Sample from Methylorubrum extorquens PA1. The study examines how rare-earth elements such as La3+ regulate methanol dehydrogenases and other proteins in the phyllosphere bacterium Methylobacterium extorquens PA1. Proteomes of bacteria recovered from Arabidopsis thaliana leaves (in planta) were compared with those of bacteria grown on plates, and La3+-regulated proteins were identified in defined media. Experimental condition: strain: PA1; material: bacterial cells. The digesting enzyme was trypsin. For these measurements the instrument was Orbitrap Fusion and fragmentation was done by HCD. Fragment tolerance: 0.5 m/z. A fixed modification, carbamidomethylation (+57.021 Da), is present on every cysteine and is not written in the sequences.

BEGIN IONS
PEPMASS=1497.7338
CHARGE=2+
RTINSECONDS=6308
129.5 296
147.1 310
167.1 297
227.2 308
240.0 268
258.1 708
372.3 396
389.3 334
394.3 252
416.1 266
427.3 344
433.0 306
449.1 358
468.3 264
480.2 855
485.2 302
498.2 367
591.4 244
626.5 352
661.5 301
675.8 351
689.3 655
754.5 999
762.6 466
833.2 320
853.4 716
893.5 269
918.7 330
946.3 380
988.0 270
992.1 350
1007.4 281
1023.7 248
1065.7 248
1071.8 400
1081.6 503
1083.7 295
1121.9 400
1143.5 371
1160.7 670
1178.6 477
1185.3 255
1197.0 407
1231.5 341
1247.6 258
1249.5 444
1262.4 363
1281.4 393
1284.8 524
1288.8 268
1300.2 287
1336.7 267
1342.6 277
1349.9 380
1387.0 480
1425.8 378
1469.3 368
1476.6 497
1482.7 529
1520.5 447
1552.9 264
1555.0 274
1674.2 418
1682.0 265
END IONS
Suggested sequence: [Gln->pyro-Glu]-QDVTAQQVETMVETYKGVIETGGGTIEK
Chance of being right: 99%
Modified residues: cyclisation to pyroglutamate on the N-terminus
Molecular formula: C128H208N32O48S
Theoretical neutral mass: 2993.4539 Da
Precursor error: -0.3 ppm
Explained intensity: 39%
Cleavages seen: 16 of 27
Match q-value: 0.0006
Protein: Small ribosomal subunit protein bS6 (rpsF, A9W8G4)
Precursor neutral mass: 2993.453 Da
Order not fixed by the main ion series: Q1-D2, V3-T4, M11-V12, T14-Y15, G17-E20, G22-T25, I26-E27
Annotation:
| m/z | ion |
|---|---|
| 147.1 | y1 |
| 389.3 | y3 |
| 661.5 | y7 |
| 762.6 | y8 |
| 1160.7 | y12 |
| 1288.8 | y13 |
| 1552.9 | y15 |
| 1682.0 | y16 |
| 1007.4 | y19 2+ |
| 1071.8 | y20 2+ |
| 1185.3 | y22 2+ |
| 1249.5 | y23 2+ |
| 1284.8 | y24 2+ |
| 227.2 | b2 |
| 427.3 | b4 |
| 498.2 | b5 |
| 626.5 | b6 |
| 754.5 | b7 |
| 853.4 | b8 |
| 1083.7 | b10 |
| 480.2 | b5-H2O |
| 1065.7 | b10-H2O |
| 1425.8 | b13-NH3 |